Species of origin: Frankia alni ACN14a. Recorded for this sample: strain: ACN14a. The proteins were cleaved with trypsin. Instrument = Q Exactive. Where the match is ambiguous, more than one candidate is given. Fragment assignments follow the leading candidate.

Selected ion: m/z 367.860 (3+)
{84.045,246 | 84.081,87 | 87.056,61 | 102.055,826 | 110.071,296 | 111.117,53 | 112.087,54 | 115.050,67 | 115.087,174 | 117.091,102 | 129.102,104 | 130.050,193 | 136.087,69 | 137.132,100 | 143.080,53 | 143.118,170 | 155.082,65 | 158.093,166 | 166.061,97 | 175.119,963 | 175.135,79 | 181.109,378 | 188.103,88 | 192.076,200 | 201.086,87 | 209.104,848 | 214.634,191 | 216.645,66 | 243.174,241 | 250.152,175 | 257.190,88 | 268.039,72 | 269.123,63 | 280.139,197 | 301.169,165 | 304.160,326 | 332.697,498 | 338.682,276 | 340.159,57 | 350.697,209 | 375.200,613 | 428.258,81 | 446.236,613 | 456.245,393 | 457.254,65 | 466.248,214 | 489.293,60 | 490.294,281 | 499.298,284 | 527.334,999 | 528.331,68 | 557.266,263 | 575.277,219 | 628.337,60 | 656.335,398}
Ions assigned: 175.12 is y1, 304.16 is y2, 375.20 is y3, 188.10 is y3 2+, 446.24 is y4, 575.28 is y5, 656.34 is b6, 158.09 is y1-NH3, 557.27 is y5-H2O, 628.34 is a6, 84.05 is imm(E-H2O), 102.06 is imm(E), 112.09 is imm(R-NH3)
Peptide matches:
1. VREAAEAAER (confident)
Modified residues: none
Share of listed intensity explained: 38%
Bond coverage: 5 of 9
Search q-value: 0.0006
Source protein: Pyruvate kinase (pykA, Q0RH54)
Location: 53-62